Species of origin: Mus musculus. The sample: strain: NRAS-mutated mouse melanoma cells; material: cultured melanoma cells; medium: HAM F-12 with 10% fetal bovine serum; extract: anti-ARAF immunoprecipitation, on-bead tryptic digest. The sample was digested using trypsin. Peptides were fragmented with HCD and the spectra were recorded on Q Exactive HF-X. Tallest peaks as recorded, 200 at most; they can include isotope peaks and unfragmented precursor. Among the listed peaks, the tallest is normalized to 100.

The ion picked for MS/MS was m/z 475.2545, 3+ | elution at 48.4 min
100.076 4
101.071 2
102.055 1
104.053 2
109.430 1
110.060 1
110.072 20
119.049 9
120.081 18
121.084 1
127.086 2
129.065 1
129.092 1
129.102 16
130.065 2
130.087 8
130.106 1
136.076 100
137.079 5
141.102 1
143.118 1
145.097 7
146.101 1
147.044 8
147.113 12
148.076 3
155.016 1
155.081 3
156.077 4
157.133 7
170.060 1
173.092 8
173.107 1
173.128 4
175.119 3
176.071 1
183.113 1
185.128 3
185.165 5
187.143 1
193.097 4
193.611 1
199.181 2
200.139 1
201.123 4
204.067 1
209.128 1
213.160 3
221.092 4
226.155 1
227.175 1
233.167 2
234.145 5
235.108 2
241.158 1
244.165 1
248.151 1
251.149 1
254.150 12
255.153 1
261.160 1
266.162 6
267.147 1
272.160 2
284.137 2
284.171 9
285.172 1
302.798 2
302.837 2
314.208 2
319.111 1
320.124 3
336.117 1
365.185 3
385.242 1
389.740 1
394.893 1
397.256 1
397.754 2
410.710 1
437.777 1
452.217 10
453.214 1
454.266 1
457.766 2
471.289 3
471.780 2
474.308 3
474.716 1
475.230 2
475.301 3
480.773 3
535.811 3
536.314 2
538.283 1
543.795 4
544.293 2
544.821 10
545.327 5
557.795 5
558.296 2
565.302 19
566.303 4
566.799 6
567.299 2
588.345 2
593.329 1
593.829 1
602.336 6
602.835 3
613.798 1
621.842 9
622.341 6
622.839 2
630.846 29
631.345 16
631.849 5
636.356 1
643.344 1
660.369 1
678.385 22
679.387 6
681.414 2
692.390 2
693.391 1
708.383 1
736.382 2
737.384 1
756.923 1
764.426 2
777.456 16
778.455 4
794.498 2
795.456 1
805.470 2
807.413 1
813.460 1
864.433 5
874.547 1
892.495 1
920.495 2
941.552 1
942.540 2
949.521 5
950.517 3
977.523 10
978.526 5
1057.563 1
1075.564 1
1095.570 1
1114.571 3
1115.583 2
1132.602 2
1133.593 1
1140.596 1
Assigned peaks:
101.07	Q immonium
110.07	H immonium
120.08	F immonium
121.08	F immonium 13C
129.10	y1-18
130.09	y1-17
130.11	y1-18 13C
136.08	Y immonium
137.08	Y immonium 13C
147.11	y1
193.10	a2
221.09	b2
233.17	FI-28 internal
251.15	IH internal
261.16	FI internal
266.16	y2-18
267.15	y2-17
284.17	y2
285.17	y2 13C
320.12	GDF internal
336.12	b3
397.26	y3
397.75	y6^2
471.29	y7^2
544.82	y8^2
545.33	y8^2 13C
593.33	y9-18^2
593.83	y9-18^2 13C
602.34	y9^2
602.84	y9^2 13C
621.84	y10-18^2
622.34	y10-18^2 13C
622.84	y10-18^2 13C2
630.85	y10^2
631.35	y10^2 13C
631.85	y10^2 13C2
681.41	y5
794.50	y6
Peptide: YGDFFIRQIHK [0.99]
PTMs: none
Intensity explained: 48%
Bond coverage: 9 of 10
Protein's organism: Mus musculus